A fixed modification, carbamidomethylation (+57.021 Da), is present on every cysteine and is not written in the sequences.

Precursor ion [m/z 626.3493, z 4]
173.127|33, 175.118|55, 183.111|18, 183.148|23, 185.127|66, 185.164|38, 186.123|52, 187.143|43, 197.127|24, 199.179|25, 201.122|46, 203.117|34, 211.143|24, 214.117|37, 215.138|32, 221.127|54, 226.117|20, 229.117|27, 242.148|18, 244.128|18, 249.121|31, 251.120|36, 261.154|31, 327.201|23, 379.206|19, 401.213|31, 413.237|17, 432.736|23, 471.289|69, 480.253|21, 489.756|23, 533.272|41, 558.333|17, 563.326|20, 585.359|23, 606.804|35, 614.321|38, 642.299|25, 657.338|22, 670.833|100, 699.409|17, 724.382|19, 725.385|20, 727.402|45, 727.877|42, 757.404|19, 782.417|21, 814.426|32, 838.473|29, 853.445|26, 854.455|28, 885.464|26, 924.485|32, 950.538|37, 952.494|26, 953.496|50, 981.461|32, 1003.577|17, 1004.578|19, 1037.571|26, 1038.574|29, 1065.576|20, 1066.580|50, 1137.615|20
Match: DRTQLIHNSFQLVTAGHLPLNK
Chance of being right: 90%
Formula: C111H180N34O32
Calculated monoisotopic mass: 2501.3503 Da
Precursor error: +7.1 ppm
Explained intensity: 27%
From protein: Aminopeptidase (erap2, A0A671VRM2)
Marked peaks:
173.127|33 <?>, 175.118|55 <?>, 183.111|18 <?>, 183.148|23 <?>, 185.127|66 <?>, 185.164|38 <?>, 186.123|52 <?>, 187.143|43 <?>, 197.127|24 <?>, 199.179|25 <?>, 201.122|46 <?>, 203.117|34 <?>, 211.143|24 <?>, 214.117|37 <?>, 215.138|32 <?>, 221.127|54 <?>, 226.117|20 <?>, 229.117|27 <?>, 242.148|18 <?>, 244.128|18 <y2-NH3+>, 249.121|31 <?>, 251.120|36 <b4++>, 261.154|31 <y2+>, 327.201|23 <?>, 379.206|19 <internal-AGHL>, 401.213|31 <?>, 413.237|17 <?>, 432.736|23 <b7++>, 471.289|69 <y4+>, 480.253|21 <?>, 489.756|23 <b8++>, 533.272|41 <b9++>, 558.333|17 <?>, 563.326|20 <?>, 585.359|23 <?>, 606.804|35 <b10++>, 614.321|38 <b5+>, 642.299|25 <?>, 657.338|22 <?>, 670.833|100 <b11++>, 699.409|17 <a6+>, 724.382|19 <?>, 725.385|20 <?>, 727.402|45 <b6+>, 727.877|42 <?>, 757.404|19 <?>, 782.417|21 <?>, 814.426|32 <?>, 838.473|29 <?>, 853.445|26 <?>, 854.455|28 <?>, 885.464|26 <?>, 924.485|32 <?>, 950.538|37 <y9+>, 952.494|26 <?>, 953.496|50 <?>, 981.461|32 <?>, 1003.577|17 <?>, 1004.578|19 <?>, 1037.571|26 <?>, 1038.574|29 <?>, 1065.576|20 <y19++>, 1066.580|50 <?>, 1137.615|20 <?>

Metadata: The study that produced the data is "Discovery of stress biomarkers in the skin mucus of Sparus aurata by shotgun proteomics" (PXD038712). Sample species: Sparus aurata. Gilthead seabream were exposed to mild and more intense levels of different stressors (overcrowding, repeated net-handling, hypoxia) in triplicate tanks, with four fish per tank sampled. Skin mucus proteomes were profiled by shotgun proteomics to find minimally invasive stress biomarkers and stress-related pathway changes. The digest was prepared with trypsin. The experiment used Q Exactive as its mass spectrometer.